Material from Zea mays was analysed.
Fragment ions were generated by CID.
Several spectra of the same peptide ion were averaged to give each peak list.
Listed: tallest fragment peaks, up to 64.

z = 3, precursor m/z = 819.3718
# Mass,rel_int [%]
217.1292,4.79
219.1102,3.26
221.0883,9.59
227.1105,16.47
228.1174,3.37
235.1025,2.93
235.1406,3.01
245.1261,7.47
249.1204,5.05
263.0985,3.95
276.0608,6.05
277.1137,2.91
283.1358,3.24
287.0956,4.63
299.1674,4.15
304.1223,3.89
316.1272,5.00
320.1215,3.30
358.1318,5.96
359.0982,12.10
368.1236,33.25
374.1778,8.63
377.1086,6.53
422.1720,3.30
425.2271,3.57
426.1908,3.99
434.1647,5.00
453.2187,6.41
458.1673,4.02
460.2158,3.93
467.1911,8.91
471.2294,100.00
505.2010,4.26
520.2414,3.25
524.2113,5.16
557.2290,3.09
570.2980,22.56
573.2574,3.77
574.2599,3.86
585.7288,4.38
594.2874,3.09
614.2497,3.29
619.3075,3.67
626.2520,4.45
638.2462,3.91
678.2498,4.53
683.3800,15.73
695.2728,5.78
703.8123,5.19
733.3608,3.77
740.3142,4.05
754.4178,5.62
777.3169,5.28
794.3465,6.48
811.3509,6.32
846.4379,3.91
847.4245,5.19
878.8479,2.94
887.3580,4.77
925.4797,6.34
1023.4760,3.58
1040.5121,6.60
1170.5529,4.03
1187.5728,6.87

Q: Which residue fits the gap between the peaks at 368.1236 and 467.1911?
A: The gap is 99.0675, which matches valine (V), residue mass 99.0684.

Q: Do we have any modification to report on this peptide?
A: Yes, the peptide carries oxidation on M3 and carbamidomethylation on C9.

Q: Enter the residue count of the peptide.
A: Length: 23 residues.

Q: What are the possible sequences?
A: GYM(+15.99)VGNGVC(+57.02)DTVFDGNALVPFAH 99%

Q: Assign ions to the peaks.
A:
m/z 471.2294: y4
m/z 368.1236: b3
m/z 570.2980: y5
m/z 227.1105: y2
m/z 683.3800: y6
m/z 359.0982: int(C(+57.02)DT-H2O)
m/z 221.0883: b2
m/z 467.1911: b4
m/z 374.1778: y3
m/z 245.1261: int(PF)
m/z 1187.5728: y11
m/z 1040.5121: y10
m/z 377.1086: int(C(+57.02)DT)
m/z 794.3465: b8
m/z 453.2187: y4-H2O
m/z 925.4797: y9
m/z 276.0608: int(C(+57.02)D)
m/z 358.1318: int(DGNA)
m/z 695.2728: b7
m/z 754.4178: y7
m/z 777.3169: b8-NH3
m/z 524.2113: b5
m/z 434.1647: int(FDGN)
m/z 217.1292: int(PF-CO)
m/z 287.0956: int(DGN)
m/z 678.2498: b7-NH3
m/z 299.1674: int(NAL)
m/z 1170.5529: y11-NH3
m/z 263.0985: int(FD)
m/z 460.2158: b5-CH4SO
m/z 304.1223: b3-CH4SO
m/z 574.2599: b6-CH4SO
m/z 1023.4760: y10-NH3
m/z 228.1174: y2 13C
m/z 320.1215: int(FDG)
m/z 219.1102: int(FA)
m/z 594.2874: y11^2
m/z 235.1025: int(FD-CO)